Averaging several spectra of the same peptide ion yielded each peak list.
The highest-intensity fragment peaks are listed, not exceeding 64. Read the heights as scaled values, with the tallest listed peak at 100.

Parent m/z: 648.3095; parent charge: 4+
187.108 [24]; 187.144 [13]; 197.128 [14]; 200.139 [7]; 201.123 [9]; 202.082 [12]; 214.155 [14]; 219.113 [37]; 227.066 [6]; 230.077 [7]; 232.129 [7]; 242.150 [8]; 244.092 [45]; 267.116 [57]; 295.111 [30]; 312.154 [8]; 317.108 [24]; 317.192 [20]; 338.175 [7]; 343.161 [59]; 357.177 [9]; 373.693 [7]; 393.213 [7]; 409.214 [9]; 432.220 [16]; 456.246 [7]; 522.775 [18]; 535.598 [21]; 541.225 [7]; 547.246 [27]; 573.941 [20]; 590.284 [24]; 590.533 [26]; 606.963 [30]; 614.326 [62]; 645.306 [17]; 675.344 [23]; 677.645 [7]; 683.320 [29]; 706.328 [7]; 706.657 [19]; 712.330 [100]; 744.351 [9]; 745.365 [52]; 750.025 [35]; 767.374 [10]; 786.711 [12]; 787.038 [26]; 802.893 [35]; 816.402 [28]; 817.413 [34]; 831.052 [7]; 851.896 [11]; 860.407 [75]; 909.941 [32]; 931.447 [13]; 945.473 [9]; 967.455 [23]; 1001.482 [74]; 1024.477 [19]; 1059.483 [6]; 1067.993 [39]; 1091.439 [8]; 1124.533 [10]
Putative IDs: {"VDQLSNDVN[Deamidated]AMRSDVQAAKDDAAR": "99%"}
Matched intensity: 62% | Backbone bonds with an ion: 17 of 23 | From protein: Major outer membrane lipoprotein Lpp (lpp, P69776) | Location: 41-64
Peaks accounted for: 317.192 [y_3], 432.220 [y_4], 547.246 [y_5], 675.344 [y_6], 338.175 [y_6++], 373.693 [y_7++], 817.413 [y_8], 409.214 [y_8++], 945.473 [y_9], 522.775 [y_10++], 767.374 [y_14++], 802.893 [y_15++], 535.598 [y_15+++], 860.407 [y_16++], 573.941 [y_16+++], 909.941 [y_17++], 606.963 [y_17+++], 967.455 [y_18++], 645.306 [y_18+++], 1024.477 [y_19++], 683.320 [y_19+++], 1067.993 [y_20++], 712.330 [y_20+++], 1124.533 [y_21++], 750.025 [y_21+++], 831.052 [y_23+++], 343.161 [b_3], 456.246 [b_4], 851.896 [y_16-NH3++], 1059.483 [y_20-NH3++], 187.108 [a_2], 200.139 [AK internal], 201.123 [LS internal], 202.082 [SN internal], 214.155 [QL-CO internal], 230.077 [ND internal], 242.150 [QL internal], 244.092 [DQ internal], 317.108 [SND internal], 357.177 [DQL internal]

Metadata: Sample from Escherichia coli. Precursors were fragmented using HCD.